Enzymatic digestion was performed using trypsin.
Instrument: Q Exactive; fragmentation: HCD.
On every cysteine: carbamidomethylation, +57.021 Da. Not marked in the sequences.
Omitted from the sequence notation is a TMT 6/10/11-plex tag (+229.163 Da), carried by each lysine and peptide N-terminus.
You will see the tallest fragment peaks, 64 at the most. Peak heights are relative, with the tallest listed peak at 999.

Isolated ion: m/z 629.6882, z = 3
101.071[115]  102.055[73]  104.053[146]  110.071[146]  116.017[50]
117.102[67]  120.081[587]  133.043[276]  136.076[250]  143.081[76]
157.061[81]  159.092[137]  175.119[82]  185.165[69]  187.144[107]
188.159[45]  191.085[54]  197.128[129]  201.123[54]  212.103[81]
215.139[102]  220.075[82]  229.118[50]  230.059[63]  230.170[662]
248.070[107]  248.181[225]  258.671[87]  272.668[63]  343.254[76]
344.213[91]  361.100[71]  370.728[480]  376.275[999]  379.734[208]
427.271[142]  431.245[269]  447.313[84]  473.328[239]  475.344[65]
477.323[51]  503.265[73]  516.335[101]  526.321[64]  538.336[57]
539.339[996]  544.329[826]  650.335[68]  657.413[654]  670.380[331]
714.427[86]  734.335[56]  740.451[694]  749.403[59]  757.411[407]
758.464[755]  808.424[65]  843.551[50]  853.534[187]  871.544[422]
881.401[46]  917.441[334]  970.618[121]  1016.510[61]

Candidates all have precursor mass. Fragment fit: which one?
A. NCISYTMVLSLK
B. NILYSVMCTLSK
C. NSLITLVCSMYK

Choose C, NSLITLVCSMYK.

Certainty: almost certain, 99%
Ion assignments: y1 (376.275); y2 (539.339); y3 (670.380); y4 (757.411); y5 (917.441); y6 (1016.510); b1 (344.213); b2 (431.245); b3 (544.329); b4 (657.413); b5 (758.464); b6 (871.544); b7 (970.618); b3-H2O (526.321); b5-H2O (740.451); b6-H2O (853.534); a3 (516.335); a6 (843.551); IT-CO internal (187.144); IT-H2O internal (197.128); SL internal (201.123); IT internal (215.139); CS-CO internal (220.075); CS-H2O internal (230.059); CS internal (248.070); immonium M (104.053); immonium C(cam) (133.043); immonium Y (136.076); tag ion (230.170)